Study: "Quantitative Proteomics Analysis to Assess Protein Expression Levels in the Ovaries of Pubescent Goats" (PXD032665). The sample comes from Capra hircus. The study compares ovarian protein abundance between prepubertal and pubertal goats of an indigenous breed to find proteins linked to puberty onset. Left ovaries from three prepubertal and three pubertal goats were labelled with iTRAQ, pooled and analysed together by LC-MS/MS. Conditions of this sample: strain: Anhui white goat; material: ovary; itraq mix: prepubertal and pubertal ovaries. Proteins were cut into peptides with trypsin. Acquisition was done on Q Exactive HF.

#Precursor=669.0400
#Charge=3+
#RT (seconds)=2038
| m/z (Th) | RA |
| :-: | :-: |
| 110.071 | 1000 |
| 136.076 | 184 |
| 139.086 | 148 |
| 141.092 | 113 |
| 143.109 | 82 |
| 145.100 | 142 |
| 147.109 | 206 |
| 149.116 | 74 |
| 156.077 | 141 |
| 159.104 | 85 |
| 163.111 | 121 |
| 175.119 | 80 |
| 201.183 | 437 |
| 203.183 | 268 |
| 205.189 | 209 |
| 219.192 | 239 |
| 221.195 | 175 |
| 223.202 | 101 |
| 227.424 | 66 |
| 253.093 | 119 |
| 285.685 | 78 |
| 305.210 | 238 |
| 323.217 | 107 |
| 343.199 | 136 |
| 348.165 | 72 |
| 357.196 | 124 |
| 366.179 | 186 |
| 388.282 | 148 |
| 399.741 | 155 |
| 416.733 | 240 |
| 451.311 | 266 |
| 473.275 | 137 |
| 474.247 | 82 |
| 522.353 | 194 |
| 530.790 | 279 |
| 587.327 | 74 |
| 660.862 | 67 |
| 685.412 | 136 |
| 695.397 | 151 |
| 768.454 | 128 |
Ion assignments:
H immonium: 110.071
Y immonium: 136.076
internal DH: 253.093
cleaved tag: 305.210
b3-H2O: 348.165
b3: 366.179
b4++: 399.741
y4++: 416.733
y1: 451.311
b5++: 473.275
y2: 522.353
b6++: 530.790
b7++: 587.327
b8++: 660.862
y3: 685.412
internal K[iTRAQ8plex]FD: 695.397
y4-CH4SO: 768.454
Peptide call: LDHK[iTRAQ8plex]FDLM[Oxidation]YAK[iTRAQ8plex]
Conf.: 99%
Mods: an iTRAQ 8-plex tag on K4, oxidation on M8 and an iTRAQ 8-plex tag on K11; Molecular formula: C78[13C]14H145N21[15N]2O24S; Precursor error: +0.9 ppm; Share of listed intensity explained: 52%; Bond coverage: 8 of 10; Residues whose order the peaks leave open: L1-H3